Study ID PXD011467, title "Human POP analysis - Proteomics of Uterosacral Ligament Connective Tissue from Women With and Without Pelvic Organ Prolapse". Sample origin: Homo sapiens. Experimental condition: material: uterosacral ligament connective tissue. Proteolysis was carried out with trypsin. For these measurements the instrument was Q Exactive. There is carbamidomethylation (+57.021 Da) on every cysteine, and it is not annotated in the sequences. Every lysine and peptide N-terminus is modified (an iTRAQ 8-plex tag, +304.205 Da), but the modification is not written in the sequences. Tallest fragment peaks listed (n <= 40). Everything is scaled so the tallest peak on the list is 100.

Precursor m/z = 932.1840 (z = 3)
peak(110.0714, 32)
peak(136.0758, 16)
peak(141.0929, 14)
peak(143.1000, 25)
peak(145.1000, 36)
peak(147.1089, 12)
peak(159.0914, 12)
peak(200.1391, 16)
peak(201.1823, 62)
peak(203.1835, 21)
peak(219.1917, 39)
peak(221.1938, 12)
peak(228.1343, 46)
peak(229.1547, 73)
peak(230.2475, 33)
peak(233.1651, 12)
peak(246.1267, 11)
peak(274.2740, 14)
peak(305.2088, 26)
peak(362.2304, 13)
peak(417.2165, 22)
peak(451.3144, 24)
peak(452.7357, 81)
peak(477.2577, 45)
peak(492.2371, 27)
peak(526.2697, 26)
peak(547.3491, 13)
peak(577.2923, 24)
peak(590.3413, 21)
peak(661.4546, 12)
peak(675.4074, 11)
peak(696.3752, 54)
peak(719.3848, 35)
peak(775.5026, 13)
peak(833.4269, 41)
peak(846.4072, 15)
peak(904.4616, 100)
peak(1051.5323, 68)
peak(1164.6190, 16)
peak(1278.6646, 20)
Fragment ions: 229.15 (y2 +PL); 661.45 (y3 +K); 775.50 (y4 +N); 362.23 (b1 +G); 477.26 (b2 +D); 590.34 (b3 +L); 719.38 (b4 +E); 833.43 (b5 +N); 904.46 (b6 +A); 1051.53 (b7 +F); 1164.62 (b8 +L); 1278.66 (b9 +N); 675.41 (int(QNK)); 305.21 (tag ion)
Match: GDLENAFLNLVQCIQNKPL
Chance of being right: 0.99
PTMs: only the fixed ones
Mass error: -0.2 ppm
Explained intensity: 42%
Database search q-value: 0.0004
Cleavage: one end was not made by the enzyme
Order taken from the database: L10-Q15, P18-L19